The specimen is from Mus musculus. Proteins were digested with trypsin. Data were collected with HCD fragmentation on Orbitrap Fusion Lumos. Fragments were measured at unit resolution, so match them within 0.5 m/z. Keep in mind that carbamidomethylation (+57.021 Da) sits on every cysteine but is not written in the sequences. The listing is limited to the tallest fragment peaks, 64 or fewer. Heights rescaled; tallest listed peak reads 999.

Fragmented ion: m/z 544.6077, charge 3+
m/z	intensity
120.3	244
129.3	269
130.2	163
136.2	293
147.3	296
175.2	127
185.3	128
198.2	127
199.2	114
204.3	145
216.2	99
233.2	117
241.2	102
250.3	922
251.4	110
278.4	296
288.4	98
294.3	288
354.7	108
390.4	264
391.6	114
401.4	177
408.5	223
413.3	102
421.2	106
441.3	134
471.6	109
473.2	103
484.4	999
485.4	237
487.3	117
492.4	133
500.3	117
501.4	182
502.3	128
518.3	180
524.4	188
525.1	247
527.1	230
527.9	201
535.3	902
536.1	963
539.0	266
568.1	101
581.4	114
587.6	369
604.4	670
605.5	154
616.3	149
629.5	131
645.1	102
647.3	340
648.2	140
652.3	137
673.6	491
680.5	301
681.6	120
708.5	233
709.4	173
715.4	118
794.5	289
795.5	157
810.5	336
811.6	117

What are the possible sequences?
- AGSAGGPSPGGGAPWHLR: secure

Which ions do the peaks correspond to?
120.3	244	?
129.3	269	?
130.2	163	?
136.2	293	?
147.3	296	?
175.2	127	y1
185.3	128	?
198.2	127	?
199.2	114	?
204.3	145	?
216.2	99	b3
233.2	117	?
241.2	102	?
250.3	922	?
251.4	110	?
278.4	296	?
288.4	98	y2
294.3	288	?
354.7	108	?
390.4	264	?
391.6	114	?
401.4	177	?
408.5	223	?
413.3	102	?
421.2	106	?
441.3	134	?
471.6	109	?
473.2	103	?
484.4	999	?
485.4	237	?
487.3	117	?
492.4	133	?
500.3	117	?
501.4	182	?
502.3	128	?
518.3	180	?
524.4	188	y10++
525.1	247	?
527.1	230	?
527.9	201	?
535.3	902	?
536.1	963	?
539.0	266	?
568.1	101	y11++
581.4	114	?
587.6	369	?
604.4	670	b15++
605.5	154	?
616.3	149	y12++
629.5	131	?
645.1	102	y13++
647.3	340	?
648.2	140	?
652.3	137	?
673.6	491	y14++
680.5	301	?
681.6	120	?
708.5	233	y5
709.4	173	?
715.4	118	?
794.5	289	?
795.5	157	?
810.5	336	?
811.6	117	?

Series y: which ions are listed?
y1, y2, y5, y10, y11, y12, y13 and y14.

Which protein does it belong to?
Membrane-associated phosphatidylinositol transfer protein 3 (Pitpnm3, Q3UHE1), residues 4 to 21.